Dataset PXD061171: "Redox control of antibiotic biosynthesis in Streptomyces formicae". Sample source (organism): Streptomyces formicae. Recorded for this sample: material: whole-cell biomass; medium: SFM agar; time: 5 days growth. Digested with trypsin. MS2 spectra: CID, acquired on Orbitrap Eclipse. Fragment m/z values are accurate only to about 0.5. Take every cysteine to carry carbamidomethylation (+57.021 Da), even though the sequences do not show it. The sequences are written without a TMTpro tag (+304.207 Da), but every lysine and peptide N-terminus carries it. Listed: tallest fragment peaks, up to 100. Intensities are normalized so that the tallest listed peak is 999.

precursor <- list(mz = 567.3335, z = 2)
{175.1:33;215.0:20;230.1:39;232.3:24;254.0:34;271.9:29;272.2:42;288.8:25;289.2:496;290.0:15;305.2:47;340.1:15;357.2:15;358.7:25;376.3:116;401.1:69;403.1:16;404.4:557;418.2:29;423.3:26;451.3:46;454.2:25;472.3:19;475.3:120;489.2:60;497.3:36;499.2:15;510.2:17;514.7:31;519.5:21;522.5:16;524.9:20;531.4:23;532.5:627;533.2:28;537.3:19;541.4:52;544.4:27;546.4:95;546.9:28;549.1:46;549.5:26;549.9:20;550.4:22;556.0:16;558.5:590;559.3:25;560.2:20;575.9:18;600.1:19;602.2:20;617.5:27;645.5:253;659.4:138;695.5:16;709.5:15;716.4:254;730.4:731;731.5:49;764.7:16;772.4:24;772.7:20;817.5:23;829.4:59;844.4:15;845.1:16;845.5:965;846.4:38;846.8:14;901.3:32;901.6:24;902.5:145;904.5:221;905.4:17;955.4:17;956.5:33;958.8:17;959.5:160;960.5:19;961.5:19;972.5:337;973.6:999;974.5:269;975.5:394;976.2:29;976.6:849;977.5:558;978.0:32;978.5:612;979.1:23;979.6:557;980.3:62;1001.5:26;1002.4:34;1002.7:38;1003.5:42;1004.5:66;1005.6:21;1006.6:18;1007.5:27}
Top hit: VAGLAEGGR
Assignment confidence: high
Other candidates: none
Elemental formula: C42[13C]7H85N13[15N]2O15 | Theoretical neutral mass: 1132.6525 Da | Precursor mass error: -0.1 ppm | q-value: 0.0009 | Protein: Transamidase GatB domain protein (KY5_4329, A0A291QCX2) | Neutral mass: 1132.652 Da
Fragment ions:
mz,ion
175.1,y1
232.3,y2
272.2,y3-NH3
289.2,y3
376.3,a1
404.4,b1
418.2,y4
475.3,b2
489.2,y5
532.5,b3
558.5,parent-H2O²⁺
617.5,a4
645.5,b4
659.4,y7
716.4,b5
730.4,y8
731.5,y8 iso1
845.5,b6
846.4,b6 iso1
902.5,b7
959.5,b8
960.5,b8 iso1